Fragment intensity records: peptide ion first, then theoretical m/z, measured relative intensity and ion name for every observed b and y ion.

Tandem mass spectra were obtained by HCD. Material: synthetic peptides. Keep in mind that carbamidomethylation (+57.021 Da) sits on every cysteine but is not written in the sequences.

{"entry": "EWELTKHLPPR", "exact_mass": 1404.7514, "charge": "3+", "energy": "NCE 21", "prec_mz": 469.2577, "mz_array": [175.119, 185.116, 241.658, 272.172, 310.187, 316.129, 369.224, 374.235, 424.759, 445.172, 462.732, 481.301, 482.309, 519.274, 545.822, 619.367, 638.862], "intensity_array": [3, 10, 9, 2, 15, 7, 100, 7, 22, 2, 4, 40, 21, 14, 84, 10, 10], "label": ["y1", "y3^2", "y4^2", "y2", "y5^2", "b2", "y3", "y6^2", "y7^2", "b3", "b7^2", "y8^2", "y4", "b8^2", "y9^2", "y5", "y10^2"]}

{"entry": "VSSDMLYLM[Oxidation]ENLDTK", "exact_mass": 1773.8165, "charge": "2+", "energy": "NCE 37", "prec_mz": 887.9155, "mz_array": [147.113, 187.108, 248.160, 363.187, 389.167, 476.271, 590.314, 719.357, 866.392, 979.477, 1142.540, 1255.624], "intensity_array": [36, 55, 100, 59, 37, 34, 69, 46, 40, 42, 35, 9], "label": ["y1", "b2", "y2", "y3", "b4", "y4", "y5", "y6", "y7", "y8", "y9", "y10"]}

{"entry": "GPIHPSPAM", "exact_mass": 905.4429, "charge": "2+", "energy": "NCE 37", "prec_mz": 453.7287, "mz_array": [150.058, 155.081, 221.095, 251.642, 268.166, 295.158, 318.148, 343.685, 405.224, 502.277, 589.309, 757.399], "intensity_array": [100, 16, 8, 3, 3, 13, 18, 10, 68, 13, 53, 16], "label": ["y1", "b2", "y2", "b5^2", "b3", "b6^2", "y3", "b7^2", "b4", "b5", "b6", "b8"]}

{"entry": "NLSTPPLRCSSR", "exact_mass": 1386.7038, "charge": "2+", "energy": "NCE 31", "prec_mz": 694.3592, "mz_array": [175.119, 228.134, 262.151, 315.166, 416.214, 486.756, 509.214, 537.280, 580.796, 637.338, 972.504, 1160.584, 1213.599], "intensity_array": [62, 100, 7, 16, 7, 76, 12, 19, 24, 22, 26, 13, 21], "label": ["y1", "b2", "y2", "b3", "b4", "y8^2", "y4", "y9^2", "y10^2", "y11^2", "y8", "y10", "b11"]}

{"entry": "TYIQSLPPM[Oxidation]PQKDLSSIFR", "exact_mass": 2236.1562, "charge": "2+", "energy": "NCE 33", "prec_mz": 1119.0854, "mz_array": [175.119, 265.118, 378.202, 506.261, 522.303, 593.293, 595.830, 706.377, 722.420, 766.401, 822.943, 837.446, 1190.653, 1531.794], "intensity_array": [6, 51, 28, 7, 5, 21, 5, 5, 31, 100, 7, 6, 34, 61], "label": ["y1", "b2", "b3", "b4", "y4", "b5", "y10^2", "b6", "y6", "y13^2", "y14^2", "y7", "y10", "y13"]}

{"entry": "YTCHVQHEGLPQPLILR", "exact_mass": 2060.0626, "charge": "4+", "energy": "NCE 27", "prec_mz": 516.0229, "mz_array": [175.119, 201.147, 265.118, 288.203, 306.216, 371.491, 395.171, 401.287, 409.185, 418.771, 441.536, 463.701, 484.223, 514.371, 528.222, 556.733, 562.208, 611.424, 613.275, 661.801, 725.830, 739.482, 774.357, 789.335, 830.899, 926.394, 1055.436, 1112.458, 1225.542], "intensity_array": [4, 1, 1, 7, 29, 1, 1, 30, 2, 1, 3, 1, 3, 13, 3, 27, 1, 100, 100, 14, 23, 1, 1, 1, 1, 1, 1, 2, 8], "label": ["y1", "y3^2", "b2", "y2", "y5^2", "b9^3", "b6^2", "y3", "b10^3", "y7^2", "b11^3", "b7^2", "b12^3", "y4", "b8^2", "b9^2", "b4", "y5", "b10^2", "b11^2", "b12^2", "y6", "b13^2", "b6", "b14^2", "b7", "b8", "b9", "b10"]}

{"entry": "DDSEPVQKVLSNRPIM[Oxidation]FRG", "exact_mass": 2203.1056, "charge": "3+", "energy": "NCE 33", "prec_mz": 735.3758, "mz_array": [231.061, 318.093, 447.136, 547.282, 603.824, 653.358, 717.406, 736.381, 781.435, 830.969, 879.496, 987.533], "intensity_array": [49, 32, 8, 11, 15, 30, 25, 5, 43, 25, 100, 6], "label": ["b2", "b3", "b4", "y9^2", "y10^2", "y11^2", "y12^2", "y6", "y13^2", "y14^2", "y15^2", "y17^2"]}

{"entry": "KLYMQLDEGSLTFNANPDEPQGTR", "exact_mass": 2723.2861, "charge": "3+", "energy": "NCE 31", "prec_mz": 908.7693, "mz_array": [175.119, 242.186, 279.653, 333.188, 405.250, 450.215, 461.247, 558.299, 664.349, 673.310, 687.342, 777.433, 802.369, 856.422, 892.460, 899.422, 1013.465, 1021.502, 1078.524, 1084.502, 1165.556, 1198.545, 1278.640, 1345.613, 1379.688, 1446.661], "intensity_array": [9, 3, 2, 10, 5, 22, 3, 54, 4, 3, 33, 7, 11, 9, 10, 100, 28, 5, 6, 16, 12, 15, 9, 7, 7, 4], "label": ["y1", "b2", "y5^2", "y3", "b3", "y8^2", "y4", "y5", "b5", "y12^2", "y6", "b6", "y7", "b15^2", "b7", "y8", "y9", "b8", "b9", "y10", "b10", "y11", "b11", "y12", "b12", "y13"]}

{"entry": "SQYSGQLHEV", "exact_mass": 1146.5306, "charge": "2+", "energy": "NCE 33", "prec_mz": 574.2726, "mz_array": [216.098, 247.129, 379.161, 384.188, 385.196, 466.727, 497.272, 625.330, 682.352, 769.384, 932.447], "intensity_array": [100, 1, 8, 47, 7, 2, 11, 3, 21, 46, 72], "label": ["b2", "y2", "b3", "y3", "y7^2", "y8^2", "y4", "y5", "y6", "y7", "y8"]}

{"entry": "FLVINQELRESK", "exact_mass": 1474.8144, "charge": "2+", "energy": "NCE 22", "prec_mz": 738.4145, "mz_array": [147.113, 234.145, 261.160, 360.228, 363.187, 473.312, 502.262, 519.289, 558.804, 608.338, 621.846, 632.373, 665.362, 715.414, 761.415, 844.456, 889.474, 1003.517, 1113.641, 1116.601, 1215.669, 1242.684, 1329.716], "intensity_array": [21, 54, 81, 64, 10, 14, 7, 17, 47, 100, 14, 18, 25, 13, 20, 7, 18, 63, 10, 46, 25, 38, 23], "label": ["y1", "y2", "b2", "b3", "y3", "b4", "y8^2", "y4", "y9^2", "y10^2", "b10^2", "y5", "b11^2", "b6", "y6", "b7", "y7", "y8", "b9", "y9", "y10", "b10", "b11"]}

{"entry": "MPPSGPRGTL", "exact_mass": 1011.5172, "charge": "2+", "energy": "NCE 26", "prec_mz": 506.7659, "mz_array": [132.102, 229.101, 326.153, 392.719, 413.185, 441.246, 470.207, 543.325, 600.346, 687.378, 784.431, 881.484], "intensity_array": [2, 18, 3, 26, 1, 89, 1, 2, 4, 8, 100, 14], "label": ["y1", "b2", "b3", "y8^2", "b4", "y9^2", "b5", "y5", "y6", "y7", "y8", "y9"]}

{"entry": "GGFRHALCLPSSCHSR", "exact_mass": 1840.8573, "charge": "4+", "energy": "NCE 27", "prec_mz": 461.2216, "mz_array": [175.119, 200.109, 262.151, 277.457, 278.143, 280.124, 313.662, 323.640, 367.156, 368.496, 370.204, 399.210, 415.682, 418.220, 429.869, 450.219, 472.224, 475.556, 506.761, 552.240, 555.279, 555.287, 559.241, 598.803, 608.782, 626.316, 642.319, 646.273, 733.305, 739.400, 830.357, 899.430, 943.441, 1012.515], "intensity_array": [9, 8, 13, 6, 14, 7, 41, 5, 8, 3, 34, 26, 100, 8, 3, 80, 23, 3, 47, 22, 25, 25, 14, 11, 5, 22, 8, 20, 21, 11, 56, 7, 6, 7], "label": ["y1", "y3^2", "y2", "y7^3", "b5^2", "y4^2", "b6^2", "y5^2", "y6^2", "y9^3", "b7^2", "y3", "y7^2", "b4", "y11^3", "b8^2", "y8^2", "y12^3", "b9^2", "y9^2", "b5", "b10^2", "y4", "b11^2", "y10^2", "b6", "b12^2", "y5", "y6", "b7", "y7", "b8", "y8", "b9"]}

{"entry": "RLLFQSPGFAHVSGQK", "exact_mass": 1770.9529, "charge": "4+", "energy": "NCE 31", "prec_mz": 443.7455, "mz_array": [147.113, 270.192, 275.171, 328.180, 329.705, 332.193, 363.698, 383.277, 418.896, 419.225, 437.233, 465.743, 514.270, 518.293, 530.345, 557.786, 627.841, 655.352, 658.404, 677.375, 726.389, 745.436, 873.458, 930.479], "intensity_array": [33, 16, 3, 7, 4, 7, 5, 100, 2, 35, 4, 30, 73, 25, 73, 14, 10, 23, 38, 4, 20, 6, 7, 18], "label": ["y1", "b2", "y2", "y6^2", "b5^2", "y3", "y7^2", "b3", "b11^3", "y4", "y8^2", "y9^2", "y10^2", "y5", "b4", "y11^2", "b11^2", "y6", "b5", "b12^2", "y7", "b6", "y8", "y9"]}

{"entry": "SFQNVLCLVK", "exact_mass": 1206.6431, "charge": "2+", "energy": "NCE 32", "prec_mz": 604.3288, "mz_array": [147.113, 235.108, 246.181, 316.694, 359.265, 363.166, 366.228, 477.209, 487.279, 519.296, 560.813, 576.278, 632.380, 689.362, 731.448, 845.491, 849.392, 962.476, 973.550], "intensity_array": [38, 45, 24, 1, 21, 15, 2, 11, 4, 69, 2, 11, 100, 2, 38, 90, 1, 1, 51], "label": ["y1", "b2", "y2", "y5^2", "y3", "b3", "y6^2", "b4", "y8^2", "y4", "y9^2", "b5", "y5", "b6", "y6", "y7", "b7", "b8", "y8"]}